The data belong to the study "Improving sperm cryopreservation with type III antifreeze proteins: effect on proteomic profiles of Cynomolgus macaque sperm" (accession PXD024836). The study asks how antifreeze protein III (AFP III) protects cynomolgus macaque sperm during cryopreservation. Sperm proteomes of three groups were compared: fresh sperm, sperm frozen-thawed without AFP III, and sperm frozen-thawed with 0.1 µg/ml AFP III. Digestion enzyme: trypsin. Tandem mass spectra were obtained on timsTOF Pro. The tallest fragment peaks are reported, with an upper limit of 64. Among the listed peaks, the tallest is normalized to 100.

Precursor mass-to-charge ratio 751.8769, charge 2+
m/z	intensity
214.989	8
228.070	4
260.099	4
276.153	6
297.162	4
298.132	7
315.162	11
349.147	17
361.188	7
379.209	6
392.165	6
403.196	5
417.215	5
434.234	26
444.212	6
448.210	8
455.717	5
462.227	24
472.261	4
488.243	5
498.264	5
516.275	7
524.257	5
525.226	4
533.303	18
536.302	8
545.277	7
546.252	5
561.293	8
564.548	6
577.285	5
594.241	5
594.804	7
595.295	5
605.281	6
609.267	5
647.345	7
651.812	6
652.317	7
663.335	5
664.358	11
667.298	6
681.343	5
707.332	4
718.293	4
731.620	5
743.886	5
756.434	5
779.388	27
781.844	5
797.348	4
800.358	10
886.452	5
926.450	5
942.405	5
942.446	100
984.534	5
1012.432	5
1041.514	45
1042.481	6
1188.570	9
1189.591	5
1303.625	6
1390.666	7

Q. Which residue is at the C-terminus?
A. Lysine (K).

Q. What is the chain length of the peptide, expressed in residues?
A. It has 12 residues.

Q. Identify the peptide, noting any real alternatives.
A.
- ISNFVYDQFIEK | confident

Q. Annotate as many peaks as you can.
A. y2 (276.15); y4 (536.30); y5 (664.36); y6 (779.39); y7 (942.45); y8 (1041.51); y9 (1188.57); y9^2 (594.80); y10^2 (651.81); b3 (315.16); b4 (462.23); b5 (561.29); y5-17 (647.35); b3-17 (298.13); b4-18 (444.21); b6-17 (707.33); a4 (434.23); a5 (533.30); internal SNF (349.15); internal SNFV (448.21); internal FVYD (525.23); y10^2 isotope (652.32)

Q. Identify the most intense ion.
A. You are looking at y7 at m/z 942.446, which corresponds to the last 7 residues (YDQFIEK), charge 1+.

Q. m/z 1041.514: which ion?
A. The annotation at m/z 1041.514 is y8, which stands for the last 8 residues (VYDQFIEK), charge 1+.